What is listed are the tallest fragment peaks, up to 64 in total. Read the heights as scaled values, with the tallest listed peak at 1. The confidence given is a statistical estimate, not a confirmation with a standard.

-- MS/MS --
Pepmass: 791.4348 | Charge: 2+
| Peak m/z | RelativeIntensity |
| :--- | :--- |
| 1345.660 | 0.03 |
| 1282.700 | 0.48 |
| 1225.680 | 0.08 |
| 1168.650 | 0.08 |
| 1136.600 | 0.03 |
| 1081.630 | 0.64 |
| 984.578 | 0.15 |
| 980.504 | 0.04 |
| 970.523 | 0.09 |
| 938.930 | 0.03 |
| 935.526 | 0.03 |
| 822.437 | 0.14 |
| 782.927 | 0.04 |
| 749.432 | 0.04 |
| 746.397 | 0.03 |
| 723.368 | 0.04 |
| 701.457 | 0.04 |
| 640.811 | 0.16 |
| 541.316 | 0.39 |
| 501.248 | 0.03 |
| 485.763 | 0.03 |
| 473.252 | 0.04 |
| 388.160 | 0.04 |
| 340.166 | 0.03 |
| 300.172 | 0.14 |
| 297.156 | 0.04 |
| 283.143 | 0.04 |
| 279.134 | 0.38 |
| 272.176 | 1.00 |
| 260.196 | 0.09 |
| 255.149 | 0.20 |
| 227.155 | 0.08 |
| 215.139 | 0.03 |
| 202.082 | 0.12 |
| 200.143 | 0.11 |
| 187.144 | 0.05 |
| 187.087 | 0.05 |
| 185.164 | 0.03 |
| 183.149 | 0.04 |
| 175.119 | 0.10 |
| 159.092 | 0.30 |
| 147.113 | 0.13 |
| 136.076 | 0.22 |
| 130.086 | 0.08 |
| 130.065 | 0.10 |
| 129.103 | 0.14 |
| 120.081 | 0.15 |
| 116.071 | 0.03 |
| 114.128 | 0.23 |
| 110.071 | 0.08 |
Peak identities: 147.11 [y1 +K], 260.20 [y2 +I], 701.46 [y6], 984.58 [y9 +PAD], 1081.63 [y10 +P], 541.32 [y10(2+)], 1168.65 [y11 +S], 1225.68 [y12 +G], 1282.70 [y13 +G], 300.17 [b2 +WI], 501.25 [b5 +GGS], 129.10 [y1-H2O], 130.09 [y1-NH3], 272.18 [a2], 473.25 [a5], 782.93 [precursor-NH3(2+)], 187.14 [internal TL-CO], 202.08 [internal GGS], 215.14 [internal TL], 159.09 [imm. W]
First choice: WIGGSPPADQTLVIK
Conf.: 0.99
Could also be: none
Mods: none
Monoisotopic mass: 1580.8562 Da
Error: -0.8 ppm
Backbone bonds with an ion: 8 of 14
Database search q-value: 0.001
Protein match: Gamma-aminobutyric acid type B receptor subunit 1 (Gabbr1, Q9WV18)
Location: 567-581
Neutral mass: 1580.855 Da
Order not shown by the fragments: W1-I2, P7-D9, Q10-V13

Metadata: organism=Mus musculus. Recorded for this sample: material: brain. Peptides were produced with trypsin as the protease. Source instrument: Q Exactive.